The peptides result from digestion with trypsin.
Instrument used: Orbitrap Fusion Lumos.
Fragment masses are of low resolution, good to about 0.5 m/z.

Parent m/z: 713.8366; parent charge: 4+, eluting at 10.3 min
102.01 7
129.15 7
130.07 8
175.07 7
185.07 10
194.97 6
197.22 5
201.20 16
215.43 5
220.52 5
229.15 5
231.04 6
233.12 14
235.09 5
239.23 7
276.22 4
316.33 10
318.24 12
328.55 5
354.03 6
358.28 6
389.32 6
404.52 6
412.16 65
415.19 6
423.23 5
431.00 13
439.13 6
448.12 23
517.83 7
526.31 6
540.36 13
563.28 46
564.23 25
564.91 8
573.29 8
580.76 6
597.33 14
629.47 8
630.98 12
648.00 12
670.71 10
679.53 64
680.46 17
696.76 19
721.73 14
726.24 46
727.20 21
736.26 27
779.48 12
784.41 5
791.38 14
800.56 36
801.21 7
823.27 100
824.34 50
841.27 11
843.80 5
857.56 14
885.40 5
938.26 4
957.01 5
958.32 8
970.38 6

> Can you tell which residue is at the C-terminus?
The residue is arginine (R).

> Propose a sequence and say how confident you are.
#1 VRVLEDEEGSKDIELSDDPYDC(cam)IR: very high, 99%

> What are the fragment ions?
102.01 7 ?
129.15 7 ?
130.07 8 ?
175.07 7 y1
185.07 10 ?
194.97 6 ?
197.22 5 ?
201.20 16 ?
215.43 5 ?
220.52 5 ?
229.15 5 ?
231.04 6 ?
233.12 14 ?
235.09 5 ?
239.23 7 ?
276.22 4 ?
316.33 10 ?
318.24 12 ?
328.55 5 ?
354.03 6 ?
358.28 6 ?
389.32 6 ?
404.52 6 ?
412.16 65 y6++
415.19 6 ?
423.23 5 ?
431.00 13 ?
439.13 6 ?
448.12 23 y3
517.83 7 ?
526.31 6 ?
540.36 13 ?
563.28 46 y4
564.23 25 ?
564.91 8 ?
573.29 8 ?
580.76 6 ?
597.33 14 b5
629.47 8 ?
630.98 12 ?
648.00 12 ?
670.71 10 b12-NH3++ or b12-H2O++
679.53 64 b12++
680.46 17 ?
696.76 19 ?
721.73 14 ?
726.24 46 y5
727.20 21 y5 iso1
736.26 27 b13++
779.48 12 ?
784.41 5 ?
791.38 14 b14-H2O++
800.56 36 b14++
801.21 7 ?
823.27 100 y6
824.34 50 y6 iso1
841.27 11 b7
843.80 5 ?
857.56 14 ?
885.40 5 ?
938.26 4 y7
957.01 5 ?
958.32 8 b17++
970.38 6 b8

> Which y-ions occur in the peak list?
y1, y3, y4, y5, y6 and y7.

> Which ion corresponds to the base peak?
m/z 823.27 is due to y6, that is, the last 6 residues (PYDCIR), charge 1+.

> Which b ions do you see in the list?
b5, b7, b8, b12, b13, b14 and b17.